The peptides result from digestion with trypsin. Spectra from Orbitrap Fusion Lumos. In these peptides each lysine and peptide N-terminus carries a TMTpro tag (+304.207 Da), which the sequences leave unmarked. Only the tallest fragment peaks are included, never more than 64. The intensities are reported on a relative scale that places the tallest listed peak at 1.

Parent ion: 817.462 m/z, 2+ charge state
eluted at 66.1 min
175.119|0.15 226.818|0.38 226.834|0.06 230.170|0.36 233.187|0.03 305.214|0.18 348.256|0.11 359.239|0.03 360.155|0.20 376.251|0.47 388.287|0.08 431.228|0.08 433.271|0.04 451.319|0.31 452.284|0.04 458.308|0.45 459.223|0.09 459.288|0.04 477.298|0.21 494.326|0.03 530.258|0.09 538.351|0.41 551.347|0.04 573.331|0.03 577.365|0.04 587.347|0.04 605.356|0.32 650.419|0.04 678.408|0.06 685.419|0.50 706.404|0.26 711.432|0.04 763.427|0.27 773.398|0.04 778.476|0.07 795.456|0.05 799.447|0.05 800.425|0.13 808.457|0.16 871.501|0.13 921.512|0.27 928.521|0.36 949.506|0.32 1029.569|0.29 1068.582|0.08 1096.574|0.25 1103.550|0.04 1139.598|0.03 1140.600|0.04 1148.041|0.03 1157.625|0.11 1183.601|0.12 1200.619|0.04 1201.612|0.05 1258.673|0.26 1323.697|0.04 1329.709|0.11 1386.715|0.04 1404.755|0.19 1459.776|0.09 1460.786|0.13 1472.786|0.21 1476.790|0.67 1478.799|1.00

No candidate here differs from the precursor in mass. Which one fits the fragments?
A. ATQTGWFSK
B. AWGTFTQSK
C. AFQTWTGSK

(A)
Series b and y, matched ions: 16 for A, 6 for B and 6 for C.

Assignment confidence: 99%
Annotation: 305.214: cleaved tag, 348.256: a(1), 376.251: b(1), 451.319: y(1), 459.288: b(2)-H2O, 477.298: b(2), 538.351: y(2), 577.365: a(3), 587.347: b(3)-H2O, 605.356: b(3), 678.408: a(4), 685.419: y(3), 706.404: b(4), 763.427: b(5), 808.457: p-H2O 2+, 871.501: y(4), 921.512: a(6), 928.521: y(5), 949.506: b(6), 1029.569: y(6), 1068.582: a(7), 1096.574: b(7), 1140.600: y(7)-NH3, 1157.625: y(7), 1183.601: b(8), 1258.673: y(8)